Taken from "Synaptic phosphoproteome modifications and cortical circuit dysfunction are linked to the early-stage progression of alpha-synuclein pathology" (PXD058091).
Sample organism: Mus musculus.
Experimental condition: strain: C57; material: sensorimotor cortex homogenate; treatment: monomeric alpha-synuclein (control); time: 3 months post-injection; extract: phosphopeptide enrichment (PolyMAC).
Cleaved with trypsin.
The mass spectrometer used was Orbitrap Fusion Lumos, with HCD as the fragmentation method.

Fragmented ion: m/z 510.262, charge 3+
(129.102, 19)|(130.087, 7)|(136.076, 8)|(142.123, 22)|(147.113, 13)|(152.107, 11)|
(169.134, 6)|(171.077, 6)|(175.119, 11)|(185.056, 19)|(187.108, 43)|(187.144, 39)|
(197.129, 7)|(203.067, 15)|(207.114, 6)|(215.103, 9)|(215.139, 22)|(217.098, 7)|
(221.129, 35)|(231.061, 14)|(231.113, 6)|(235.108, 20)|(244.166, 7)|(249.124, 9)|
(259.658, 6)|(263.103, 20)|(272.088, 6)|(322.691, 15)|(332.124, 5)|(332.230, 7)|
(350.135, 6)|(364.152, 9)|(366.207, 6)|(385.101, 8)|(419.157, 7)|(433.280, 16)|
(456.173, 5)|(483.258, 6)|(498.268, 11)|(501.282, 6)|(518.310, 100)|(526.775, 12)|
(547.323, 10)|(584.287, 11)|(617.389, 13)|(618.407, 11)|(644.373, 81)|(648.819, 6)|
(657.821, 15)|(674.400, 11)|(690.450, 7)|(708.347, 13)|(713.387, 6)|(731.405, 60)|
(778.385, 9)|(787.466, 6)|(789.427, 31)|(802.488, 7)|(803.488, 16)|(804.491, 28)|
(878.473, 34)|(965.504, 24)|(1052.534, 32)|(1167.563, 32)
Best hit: LTFDSSFSPNTGKK (99%)
Modifications: none
Calculated monoisotopic mass: 1527.7569 Da
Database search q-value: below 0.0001
Neutral mass: 1527.764 Da
Labelled peaks:
644.37 → y(6)
731.41 → y(7)
187.14 → a(2)
221.13 → internal-TF-CO
878.47 → y(8)
1167.56 → y(11)
1052.53 → y(10)
965.50 → y(9)
215.14 → b(2)
263.10 → internal-FD
235.11 → internal-SF
185.06 → internal-DS-H2O
129.10 → y(1)-H2O
433.28 → y(4)
322.69 → y(6)++
657.82 → y(12)++
203.07 → internal-DS
708.35 → y(13)++
147.11 → y(1)
526.78 → y(10)++
498.27 → internal-PNTGK
584.29 → y(11)++
547.32 → y(5)
249.12 → internal-TF
364.15 → internal-TFD
332.23 → y(3)
217.10 → internal-SF-H2O
130.09 → y(1)-NH3
197.13 → b(2)-H2O
350.14 → internal-FDS
366.21 → y(7)++
483.26 → y(9)++
648.82 → y(12)-H2O++
231.11 → internal-TF-H2O
207.11 → internal-SF-CO
332.12 → internal-FDS-H2O